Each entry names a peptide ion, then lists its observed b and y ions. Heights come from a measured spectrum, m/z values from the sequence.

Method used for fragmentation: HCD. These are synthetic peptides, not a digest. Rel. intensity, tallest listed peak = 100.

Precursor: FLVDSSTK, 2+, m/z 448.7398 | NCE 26
147.1128 1 y1
248.1605 2 y2
261.1598 28 b2
318.6636 1 y6++
335.1925 1 y3
360.2282 1 b3
375.2056 2 y7++
422.2245 8 y4
475.2551 1 b4
537.2515 19 y5
636.3199 100 y6
749.4039 18 y7

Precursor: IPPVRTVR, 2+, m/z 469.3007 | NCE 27
175.1190 50 y1
211.1441 12 b2
364.2323 11 y6++
375.2350 3 y3
412.7587 100 y7++
727.4573 28 y6
763.4825 13 b7
824.5101 3 y7

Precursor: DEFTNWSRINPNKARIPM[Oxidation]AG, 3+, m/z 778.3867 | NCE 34
147.0764 8 y2
245.0768 100 b2
294.1118 4 y3
391.1646 18 y4
392.1452 15 b3
487.2660 4 y9++
493.1929 8 b4
535.7924 14 y10++
660.3497 5 y6
727.4064 3 y13++
731.3868 21 y7
770.9225 21 y14++
859.4818 10 y8
863.9621 24 y15++
915.4557 8 b15++
920.9836 25 y16++
971.5074 38 y17++
971.9977 33 b16++
973.5248 4 y9
1045.0416 14 y18++
1070.5775 14 y10
1184.6205 4 y11
1263.5753 12 b10